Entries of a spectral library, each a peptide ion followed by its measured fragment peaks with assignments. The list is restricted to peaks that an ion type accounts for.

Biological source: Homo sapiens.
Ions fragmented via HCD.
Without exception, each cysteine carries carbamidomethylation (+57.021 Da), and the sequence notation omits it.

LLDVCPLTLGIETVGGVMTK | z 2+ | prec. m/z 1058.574
- mz[1515.850] = 1000 <y15>
- mz[342.202] = 739 <b3>
- mz[1091.574] = 670 <y11>
- mz[1675.879] = 386 <y16>
- mz[592.311] = 335 <y6>
- mz[1204.653] = 331 <y12>
- mz[413.276] = 267 <a4>
- mz[1305.698] = 262 <y13>
- mz[441.269] = 228 <b4>
- mz[921.472] = 208 <y9>
- mz[601.303] = 178 <b5>
- mz[199.180] = 173 <a2>
- mz[227.175] = 163 <b2>
- mz[488.216] = 149 <int. LDVC>
- mz[375.132] = 95 <int. DVC>
- mz[371.174] = 89 <int. CPL>
- mz[792.428] = 85 <y8>
- mz[260.106] = 82 <int. VC>
- mz[691.385] = 70 <y7>
- mz[838.440] = 69 <y16++>
- mz[1034.552] = 69 <y10>
- mz[379.200] = 66 <y3>
- mz[248.161] = 50 <y2>
- mz[211.143] = 31 <int. PL>
- mz[183.151] = 28 <int. PL-CO>
Probability correct: 0.99

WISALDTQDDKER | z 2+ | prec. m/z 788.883
- mz[272.176] = 1000 <a2>
- mz[1277.594] = 771 <y11>
- mz[1006.447] = 405 <y8>
- mz[891.410] = 343 <y7>
- mz[639.302] = 292 <y11++>
- mz[300.170] = 255 <b2>
- mz[432.258] = 242 <y3>
- mz[1013.463] = 195 <b9-NH3>
- mz[1119.535] = 179 <y9>
- mz[159.092] = 109 <imm W>
- mz[780.367] = 86 <parent-NH3++>
- mz[1190.551] = 76 <y10>
- mz[547.283] = 67 <y4>
- mz[387.202] = 64 <b3>
- mz[458.241] = 58 <b4>
- mz[772.364] = 54 <y6-H2O>
- mz[175.118] = 49 <y1>
Probability correct: 0.99

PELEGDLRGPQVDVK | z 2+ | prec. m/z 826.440
- mz[227.103] = 1000 <b2>
- mz[246.181] = 657 <y2>
- mz[147.113] = 479 <y1>
- mz[199.108] = 467 <a2>
- mz[129.102] = 417 <y1-H2O>
- mz[1406.691] = 414 <b13>
- mz[340.186] = 277 <b3>
- mz[1011.595] = 243 <y9>
- mz[130.086] = 239 <y1-NH3>
- mz[1425.771] = 183 <y13>
- mz[361.207] = 178 <y3>
- mz[1183.644] = 168 <y11>
- mz[703.849] = 164 <b13++>
- mz[1312.687] = 161 <y12>
- mz[469.229] = 131 <b4>
- mz[215.139] = 113 <int. EL-CO>
- mz[641.278] = 109 <b6>
- mz[910.462] = 77 <b8>
- mz[742.411] = 77 <y7>
- mz[243.134] = 72 <int. EL>
- mz[1192.595] = 71 <b11>
- mz[460.276] = 64 <y4>
- mz[713.890] = 64 <y13++ 13C>
- mz[1554.814] = 63 <y14>
- mz[713.387] = 57 <y13++>
- mz[228.170] = 56 <y2-H2O>
- mz[226.118] = 52 <int. PQ>
- mz[898.514] = 51 <y8>
- mz[300.155] = 50 <int. LEG>
- mz[155.081] = 49 <int. GP>
Probability correct: 0.99

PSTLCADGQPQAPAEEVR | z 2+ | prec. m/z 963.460
- mz[996.514] = 1000 <y9>
- mz[700.366] = 491 <y6>
- mz[1296.614] = 277 <y12>
- mz[930.406] = 276 <b9>
- mz[1181.593] = 226 <y11>
- mz[745.323] = 213 <b7>
- mz[268.130] = 209 <b3-H2O>
- mz[175.120] = 200 <y1>
- mz[1527.689] = 186 <y14>
- mz[1367.656] = 179 <y13>
- mz[771.400] = 172 <y7>
- mz[286.140] = 156 <b3>
- mz[274.189] = 144 <y2>
- mz[399.222] = 110 <b4>
- mz[371.233] = 106 <a4>
- mz[954.932] = 95 <parent-NH3++>
- mz[630.287] = 82 <b6>
- mz[185.093] = 82 <b2>
- mz[403.231] = 80 <y3>
- mz[559.253] = 78 <b5>
- mz[215.139] = 77 <int. TL>
- mz[226.119] = 47 <int. QP>
- mz[954.437] = 41 <parent-H2O++>
- mz[912.382] = 39 <b9-H2O>
- mz[640.308] = 34 <y12-NH3++>
- mz[101.072] = 34 <imm Q>
Probability correct: 0.99

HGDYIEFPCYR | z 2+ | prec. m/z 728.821
- mz[110.072] = 1000 <imm H>
- mz[195.088] = 460 <b2>
- mz[1319.569] = 367 <y10>
- mz[871.376] = 261 <y6>
- mz[742.331] = 258 <y5>
- mz[310.115] = 256 <b3>
- mz[1147.522] = 202 <y8>
- mz[595.264] = 199 <y4>
- mz[473.178] = 189 <b4>
- mz[1262.555] = 176 <y9>
- mz[984.462] = 162 <y7>
- mz[292.104] = 123 <b3-H2O>
- mz[586.262] = 122 <b5>
- mz[715.301] = 116 <b6>
- mz[719.814] = 108 <parent-H2O++>
- mz[175.119] = 94 <y1>
- mz[136.076] = 89 <imm Y>
- mz[558.269] = 83 <a5>
- mz[120.081] = 80 <imm F>
- mz[862.372] = 79 <b7>
- mz[167.093] = 77 <a2>
- mz[445.180] = 74 <a4>
- mz[578.238] = 70 <y4-NH3>
- mz[336.118] = 42 <int. GDY>
- mz[338.181] = 20 <y2>
- mz[158.093] = 19 <y1-NH3>
- mz[498.211] = 14 <y3>
- mz[725.310] = 13 <y5-NH3>
- mz[421.154] = 12 <int. PCY>
- mz[243.134] = 11 <int. IE>
- mz[258.090] = 11 <int. PC>
Probability correct: 0.99

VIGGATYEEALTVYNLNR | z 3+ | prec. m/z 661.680
- mz[679.353] = 1000 <y5>
- mz[185.165] = 639 <a2>
- mz[879.463] = 438 <y7>
- mz[778.426] = 411 <y6>
- mz[516.289] = 334 <y4>
- mz[213.160] = 224 <b2>
- mz[991.481] = 177 <b10>
- mz[136.075] = 107 <imm Y>
- mz[173.128] = 92 <int. TV-CO>
- mz[644.348] = 84 <b7-H2O>
- mz[175.119] = 78 <y1>
- mz[289.163] = 75 <y2>
- mz[228.134] = 68 <int. NL>
- mz[402.250] = 64 <y3>
- mz[920.426] = 63 <b9>
- mz[201.124] = 52 <int. TV>
- mz[186.088] = 39 <int. GGA>
Probability correct: 0.99